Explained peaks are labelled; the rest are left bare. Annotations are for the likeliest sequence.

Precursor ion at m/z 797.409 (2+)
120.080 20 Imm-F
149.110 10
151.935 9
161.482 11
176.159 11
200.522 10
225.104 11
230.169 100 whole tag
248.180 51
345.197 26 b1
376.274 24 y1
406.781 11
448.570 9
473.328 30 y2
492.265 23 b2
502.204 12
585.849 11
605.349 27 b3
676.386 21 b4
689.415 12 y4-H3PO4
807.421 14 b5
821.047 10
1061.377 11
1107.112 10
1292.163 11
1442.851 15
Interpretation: (tmt)-DFLAMFS(ph)PK(tmt)
ID confidence: 99%
Formula: C66[13C]8H115N12[15N]2O20PS | Matched intensity: 58% | Cleavages seen: 7 of 8 | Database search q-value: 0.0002 | From protein: Leupaxin (LPXN, O60711) | Protein positions: 261-269 | Species: Homo sapiens | Order taken from the database: F6-S7

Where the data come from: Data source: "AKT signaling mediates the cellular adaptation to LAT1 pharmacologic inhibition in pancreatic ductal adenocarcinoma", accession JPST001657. Taxon: Homo sapiens. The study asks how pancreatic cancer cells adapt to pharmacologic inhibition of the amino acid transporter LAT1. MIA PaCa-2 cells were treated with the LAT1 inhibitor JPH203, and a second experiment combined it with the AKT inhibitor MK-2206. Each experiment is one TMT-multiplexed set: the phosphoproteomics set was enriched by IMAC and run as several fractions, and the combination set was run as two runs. enzyme=trypsin. Source instrument: Q Exactive.